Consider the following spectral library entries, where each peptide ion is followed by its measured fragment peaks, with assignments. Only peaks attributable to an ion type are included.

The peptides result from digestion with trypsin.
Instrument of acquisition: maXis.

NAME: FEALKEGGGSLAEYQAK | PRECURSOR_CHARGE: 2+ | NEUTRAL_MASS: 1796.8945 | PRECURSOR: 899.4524
m/z | Relative intensity | Ion
718.38 | 100 | b_6
761.41 | 89 | y_15(2+)
509.27 | 81 | y_4
545.28 | 81 | b_11(2+)
1209.56 | 72 | y_12
1080.53 | 64 | y_11
775.41 | 57 | b_7
348.16 | 51 | b_3
890.44 | 42 | prec-H2O(2+)
889.44 | 35 | b_9
1452.71 | 35 | b_14
589.34 | 32 | b_5
822.43 | 24 | y_7
461.24 | 22 | b_4
709.34 | 21 | y_6
//
Confidence in the match: 99%